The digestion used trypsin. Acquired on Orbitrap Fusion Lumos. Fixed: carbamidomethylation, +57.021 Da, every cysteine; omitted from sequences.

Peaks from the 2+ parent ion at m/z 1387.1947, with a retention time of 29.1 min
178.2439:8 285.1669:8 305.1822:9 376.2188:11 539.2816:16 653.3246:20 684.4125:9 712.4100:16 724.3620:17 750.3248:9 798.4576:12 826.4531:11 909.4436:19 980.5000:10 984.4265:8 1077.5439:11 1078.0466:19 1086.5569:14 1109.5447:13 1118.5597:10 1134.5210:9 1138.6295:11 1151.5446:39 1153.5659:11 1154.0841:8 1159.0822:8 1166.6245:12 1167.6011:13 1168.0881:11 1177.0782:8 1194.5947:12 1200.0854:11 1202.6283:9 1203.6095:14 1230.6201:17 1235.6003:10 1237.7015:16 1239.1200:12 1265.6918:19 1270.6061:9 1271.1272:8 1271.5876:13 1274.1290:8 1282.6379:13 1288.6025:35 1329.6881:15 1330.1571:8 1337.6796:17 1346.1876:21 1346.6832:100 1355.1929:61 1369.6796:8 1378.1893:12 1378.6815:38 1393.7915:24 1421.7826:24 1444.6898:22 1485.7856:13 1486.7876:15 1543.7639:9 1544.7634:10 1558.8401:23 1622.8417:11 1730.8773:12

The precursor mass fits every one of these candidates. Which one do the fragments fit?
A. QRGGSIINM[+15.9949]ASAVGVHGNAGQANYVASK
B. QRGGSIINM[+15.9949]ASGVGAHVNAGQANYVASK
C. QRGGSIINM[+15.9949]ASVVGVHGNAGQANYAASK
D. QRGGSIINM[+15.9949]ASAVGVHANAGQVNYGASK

Answer: C

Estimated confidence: 0.99
Peak assignments: 305.1822 y3; 376.2188 y4; 539.2816 y5; 653.3246 y6; 724.3620 y7; 909.4436 y9; 1151.5446 y12; 1288.6025 y13; 1444.6898 y15; 1543.7639 y16; 285.1669 b2; 712.4100 b7; 826.4531 b8; 1230.6201 b12; 1329.6881 b13; 1485.7856 b15; 1622.8417 b16; 1134.5210 y12-NH3; 1166.6245 b12-CH4SO; 1265.6918 b13-CH4SO; 1369.6796 b14-NH3; 1421.7826 b15-CH4SO; 1558.8401 b16-CH4SO; 1109.5447 b23-NH3++; 684.4125 a7; 798.4576 a8; 1202.6283 a12; 1355.1929 parent-CH4SO++; 1378.1893 parent-H2O++; 1378.6815 parent-NH3++; 1486.7876 b15 M+1; 1544.7634 y16 M+1